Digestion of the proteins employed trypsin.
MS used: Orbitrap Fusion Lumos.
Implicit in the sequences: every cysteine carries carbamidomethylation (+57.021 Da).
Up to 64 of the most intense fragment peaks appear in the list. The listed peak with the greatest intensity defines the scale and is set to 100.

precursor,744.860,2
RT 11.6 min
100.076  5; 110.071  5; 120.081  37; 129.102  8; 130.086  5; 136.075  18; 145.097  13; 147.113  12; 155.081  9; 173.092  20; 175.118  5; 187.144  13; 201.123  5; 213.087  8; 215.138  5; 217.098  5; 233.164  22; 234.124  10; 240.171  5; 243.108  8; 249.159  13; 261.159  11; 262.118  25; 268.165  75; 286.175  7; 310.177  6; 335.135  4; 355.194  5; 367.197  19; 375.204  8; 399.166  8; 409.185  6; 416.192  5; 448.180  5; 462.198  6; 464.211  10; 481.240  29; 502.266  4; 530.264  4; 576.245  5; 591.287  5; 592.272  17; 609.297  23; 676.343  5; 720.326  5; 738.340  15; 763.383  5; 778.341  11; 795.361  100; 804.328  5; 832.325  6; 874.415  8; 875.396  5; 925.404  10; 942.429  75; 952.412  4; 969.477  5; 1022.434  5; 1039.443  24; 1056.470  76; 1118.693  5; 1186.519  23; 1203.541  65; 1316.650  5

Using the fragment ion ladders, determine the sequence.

Precursor: m/z 744.860; charge: 2+; neutral mass: 1487.705 Da.

y series, read from the C-terminus, starting from water plus a proton (19.018):
y1 147.113: +128.095 = K
y2 310.177: +163.064 = Y
y3 367.197: +57.020 = G
y4 481.240: +114.043 = N
y5 609.297: +128.057 = Q
y6 738.340: +129.043 = E
y7 795.361: +57.021 = G
y8 942.429: +147.068 = F
y9 1056.470: +114.041 = N
y10 1203.541: +147.071 = F
Subtract the last y ion from the whole peptide (MH+): 285.17 = a stretch that the mass alone does not identify

The b series is read from the N-terminus and starts from a proton (1.007):
b2 173.092: +172.085 = tentatively A + T, order unknown
b3 286.175: +113.083 = L/I

From these steps alone: <gap 172.085>LFNFGEQNGYK. Read L as L or I.

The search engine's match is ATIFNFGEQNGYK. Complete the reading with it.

The gap of 172.085 is AT, calculated 172.085.
Total: 1487.704 Da calculated, 1487.705 Da from the precursor.

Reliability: very strong, 99%
Fragment matches: 120.081 [Imm-F] | 129.102 [y1-H2O] | 130.086 [y1-NH3] | 136.075 [Imm-Y] | 145.097 [a2] | 147.113 [y1] | 155.081 [b2-H2O] | 173.092 [b2] | 187.144 [internal-TI-CO] | 215.138 [internal-TI] | 233.164 [internal-IF-CO] | 234.124 [internal-FN-CO] | 243.108 [internal-QN] | 261.159 [internal-IF] | 262.118 [internal-FN] | 268.165 [b3-H2O] | 286.175 [b3] | 310.177 [y2] | 335.135 [internal-NGY] | 367.197 [y3] | 375.204 [internal-IFN] | 409.185 [internal-FNF] | 448.180 [internal-NFGE] | 462.198 [internal-FGEQ] | 464.211 [y4-NH3] | 481.240 [y4] | 530.264 [b5-NH3] | 592.272 [y5-NH3] | 609.297 [y5] | 676.343 [b6-H2O] | 720.326 [y6-H2O] | 738.340 [y6] | 778.341 [y7-NH3] | 795.361 [y7] | 925.404 [y8-NH3] | 942.429 [y8] | 1039.443 [y9-NH3] | 1056.470 [y9] | 1186.519 [y10-NH3] | 1203.541 [y10]